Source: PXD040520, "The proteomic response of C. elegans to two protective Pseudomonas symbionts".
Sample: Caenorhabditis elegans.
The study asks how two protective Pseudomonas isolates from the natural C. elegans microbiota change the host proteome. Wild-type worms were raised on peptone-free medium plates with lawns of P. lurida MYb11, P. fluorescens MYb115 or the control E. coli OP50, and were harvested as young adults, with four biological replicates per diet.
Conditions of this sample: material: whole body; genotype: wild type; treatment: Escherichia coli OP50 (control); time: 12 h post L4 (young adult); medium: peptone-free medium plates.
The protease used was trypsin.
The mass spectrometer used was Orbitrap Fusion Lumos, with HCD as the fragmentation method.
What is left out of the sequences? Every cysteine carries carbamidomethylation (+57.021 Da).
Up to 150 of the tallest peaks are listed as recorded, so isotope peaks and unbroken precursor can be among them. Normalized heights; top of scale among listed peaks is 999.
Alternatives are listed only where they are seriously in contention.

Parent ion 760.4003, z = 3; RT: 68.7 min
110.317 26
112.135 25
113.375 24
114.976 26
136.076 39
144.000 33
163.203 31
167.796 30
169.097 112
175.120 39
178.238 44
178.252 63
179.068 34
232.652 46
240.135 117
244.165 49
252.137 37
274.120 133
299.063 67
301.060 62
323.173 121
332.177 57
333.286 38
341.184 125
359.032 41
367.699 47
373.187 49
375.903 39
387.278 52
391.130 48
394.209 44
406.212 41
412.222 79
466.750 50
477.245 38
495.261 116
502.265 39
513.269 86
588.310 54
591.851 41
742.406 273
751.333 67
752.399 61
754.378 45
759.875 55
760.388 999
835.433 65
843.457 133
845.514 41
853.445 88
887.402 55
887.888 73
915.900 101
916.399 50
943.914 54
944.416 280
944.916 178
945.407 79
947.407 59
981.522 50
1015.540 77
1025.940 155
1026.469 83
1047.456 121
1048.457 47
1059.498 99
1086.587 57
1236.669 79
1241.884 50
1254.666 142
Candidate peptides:
- ATPAATPAATATPAATATPAATGTPK - 0.90
Elemental formula: C98H163N27O35; Theoretical neutral mass: 2278.1805 Da; Share of listed intensity explained: 29%; Protein: Aggrecan core protein (CELE_T23E7.2, H2KZS2); Neutral mass: 2278.179 Da; Residues the ladder does not order: A1-A4, A11-T12, P13-A14, T16-A17, P19-T24, P25-K26
Ion assignments: 240.135 [PAA internal], 244.165 [y2], 252.137 [b3-H2O], 323.173 [b4-H2O], 341.184 [b4], 394.209 [b5-H2O], 412.222 [b5], 495.261 [b6-H2O], 513.269 [b6], 742.406 [y8], 752.399 [b9], 835.433 [y19++], 843.457 [y9], 853.445 [b10], 1015.540 [y11], 1086.587 [y12], 1236.669 [y14-H2O], 1254.666 [y14]